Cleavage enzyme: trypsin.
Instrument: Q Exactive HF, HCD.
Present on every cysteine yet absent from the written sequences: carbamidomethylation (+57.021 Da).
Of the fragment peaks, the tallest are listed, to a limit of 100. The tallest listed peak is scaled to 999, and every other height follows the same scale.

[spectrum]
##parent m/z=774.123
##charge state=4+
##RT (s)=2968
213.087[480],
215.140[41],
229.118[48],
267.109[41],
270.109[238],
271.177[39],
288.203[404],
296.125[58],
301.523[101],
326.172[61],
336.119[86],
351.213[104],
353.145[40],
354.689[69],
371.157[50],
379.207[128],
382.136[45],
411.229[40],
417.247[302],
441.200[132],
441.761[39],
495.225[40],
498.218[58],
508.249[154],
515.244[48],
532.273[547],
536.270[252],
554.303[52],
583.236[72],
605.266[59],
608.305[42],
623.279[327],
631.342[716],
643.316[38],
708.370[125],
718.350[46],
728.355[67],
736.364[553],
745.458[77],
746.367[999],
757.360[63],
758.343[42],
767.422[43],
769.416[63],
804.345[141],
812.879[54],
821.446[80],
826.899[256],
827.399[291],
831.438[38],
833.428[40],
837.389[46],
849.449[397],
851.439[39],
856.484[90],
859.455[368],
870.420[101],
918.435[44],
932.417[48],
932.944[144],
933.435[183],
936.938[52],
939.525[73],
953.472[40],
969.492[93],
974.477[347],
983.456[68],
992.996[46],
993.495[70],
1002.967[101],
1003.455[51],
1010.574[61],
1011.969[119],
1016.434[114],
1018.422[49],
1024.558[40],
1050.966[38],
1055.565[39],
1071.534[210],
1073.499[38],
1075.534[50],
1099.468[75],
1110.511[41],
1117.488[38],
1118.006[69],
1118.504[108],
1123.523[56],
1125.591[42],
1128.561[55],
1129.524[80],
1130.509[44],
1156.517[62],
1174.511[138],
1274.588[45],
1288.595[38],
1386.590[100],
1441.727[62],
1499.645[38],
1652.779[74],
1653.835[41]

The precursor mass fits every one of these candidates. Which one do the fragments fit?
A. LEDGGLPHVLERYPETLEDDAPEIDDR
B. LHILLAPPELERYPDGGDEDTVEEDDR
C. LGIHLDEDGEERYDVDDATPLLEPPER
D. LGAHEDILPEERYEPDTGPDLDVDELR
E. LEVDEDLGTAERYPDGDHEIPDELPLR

It's D: LGAHEDILPEERYEPDTGPDLDVDELR.

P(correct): 0.99
Peaks accounted for: 213.09 [internal PD]; 229.12 [internal DI]; 267.11 [internal HE]; 270.11 [internal GPD]; 271.18 [y2-NH3]; 288.20 [y2]; 326.17 [internal PDL]; 351.21 [a4]; 371.16 [internal PDTG]; 379.21 [b4]; 382.14 [internal HED]; 417.25 [y3]; 441.20 [internal PDLD]; 508.25 [b5]; 515.24 [y4-NH3]; 532.27 [y4]; 536.27 [y9++]; 583.24 [internal PDTGPD]; 605.27 [b6-H2O]; 623.28 [b6]; 631.34 [y5]; 708.37 [a7]; 718.35 [b7-H2O]; 728.36 [y6-H2O]; 736.36 [b7]; 746.37 [y6]; 826.90 [b14++]; 827.40 [b14++ isotope]; 831.44 [b8-H2O]; 849.45 [b8]; 859.46 [y7]; 932.94 [b16++]; 936.94 [y16-NH3++]; 974.48 [y8]; 983.46 [b17++]; 1002.97 [b18-H2O++]; 1003.46 [b18-NH3++]; 1011.97 [b18++]; 1071.53 [y9]; 1075.53 [b10]; 1118.01 [b20++]; 1118.50 [b20++ isotope]; 1128.56 [y10]; 1652.78 [b14]